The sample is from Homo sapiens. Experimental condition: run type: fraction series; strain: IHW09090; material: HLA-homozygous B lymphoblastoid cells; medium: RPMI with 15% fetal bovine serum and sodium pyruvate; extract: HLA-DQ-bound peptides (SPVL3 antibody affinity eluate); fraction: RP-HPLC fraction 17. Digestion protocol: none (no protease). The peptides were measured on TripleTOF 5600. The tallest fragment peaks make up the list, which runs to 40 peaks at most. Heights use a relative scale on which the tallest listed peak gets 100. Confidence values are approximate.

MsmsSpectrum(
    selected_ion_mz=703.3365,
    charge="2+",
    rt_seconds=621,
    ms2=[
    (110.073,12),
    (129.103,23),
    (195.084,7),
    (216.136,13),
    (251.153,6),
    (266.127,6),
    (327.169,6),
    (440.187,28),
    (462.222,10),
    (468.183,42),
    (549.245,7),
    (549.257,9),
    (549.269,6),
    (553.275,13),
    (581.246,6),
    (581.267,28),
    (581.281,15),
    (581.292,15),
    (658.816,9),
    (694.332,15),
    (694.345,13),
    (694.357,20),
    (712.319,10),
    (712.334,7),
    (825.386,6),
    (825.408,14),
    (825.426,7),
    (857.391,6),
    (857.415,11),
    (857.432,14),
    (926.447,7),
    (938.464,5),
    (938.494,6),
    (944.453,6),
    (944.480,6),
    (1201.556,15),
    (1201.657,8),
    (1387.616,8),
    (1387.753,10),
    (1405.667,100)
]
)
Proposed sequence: DSAGHILYSKEDA
Conf.: 0.99
Modifications: none; Chemical formula: C60H92N16O23; Precursor error: +4.5 ppm; Explained intensity: 57%; Source protein: Transmembrane emp24 domain-containing protein 10 (TMED10, P49755); Location: 78-90; Taxon: Homo sapiens; Measured neutral mass: 1404.658 Da; Order taken from the database: D1-H5, K10-D12
Ions assigned: {"462.222": "y4+", "549.257": "y5+", "712.319": "y6+", "825.408": "y7+", "938.494": "y8+", "468.183": "b5+", "581.267": "b6+", "694.357": "b7+", "857.415": "b8+", "944.453": "b9+", "658.816": "b12++", "926.447": "b9-H2O+", "553.275": "a6+", "694.332": "prec-H2O++", "1405.667": "prec+", "266.127": "int AGH", "110.073": "imm. H"}